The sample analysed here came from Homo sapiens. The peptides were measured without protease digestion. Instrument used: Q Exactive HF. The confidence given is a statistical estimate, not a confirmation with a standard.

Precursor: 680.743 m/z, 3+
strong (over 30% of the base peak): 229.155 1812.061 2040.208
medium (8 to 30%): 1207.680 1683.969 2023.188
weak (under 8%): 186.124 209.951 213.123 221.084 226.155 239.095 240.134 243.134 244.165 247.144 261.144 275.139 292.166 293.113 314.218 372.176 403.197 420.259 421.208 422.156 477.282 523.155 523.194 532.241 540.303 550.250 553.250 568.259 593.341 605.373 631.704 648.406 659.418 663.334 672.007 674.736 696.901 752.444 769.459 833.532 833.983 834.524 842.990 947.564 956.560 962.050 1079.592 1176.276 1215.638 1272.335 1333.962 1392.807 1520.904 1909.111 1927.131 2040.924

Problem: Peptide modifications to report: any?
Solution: No, none.

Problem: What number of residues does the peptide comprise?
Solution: 16 amino acid residues.

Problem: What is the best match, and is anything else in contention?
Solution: KENLRKFYKGKKYKPL
Match probability: 0.99

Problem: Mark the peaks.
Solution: 229.155 -> y2, 648.406 -> y5, 833.532 -> y7, 956.560 -> y15++, 769.459 -> b6, 1079.592 -> b8, 540.303 -> b8++, 1207.680 -> b9, 1392.807 -> b11, 696.901 -> b11++, 1520.904 -> b12, 1683.969 -> b13, 1812.061 -> b14, 1909.111 -> b15, 947.564 -> y15-H2O++, 240.134 -> b2-H2O, 752.444 -> b6-NH3, 833.983 -> b13-NH3++, 674.736 -> p-H2O+++, 2040.208 -> p, 186.124 -> internal KG, 226.155 -> internal KP, 292.166 -> internal YK, 314.218 -> internal KGK, 420.259 -> internal KKY, 477.282 -> internal YKGK

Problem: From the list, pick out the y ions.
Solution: y2, y5, y7 and y15.

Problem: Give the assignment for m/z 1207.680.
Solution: At m/z 1207.680 the ion is b9, which denotes the first 9 residues (KENLRKFYK), charge 1+.

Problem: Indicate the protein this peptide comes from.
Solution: Large ribosomal subunit protein uL29 (RPL35, P42766), residues 66 to 81.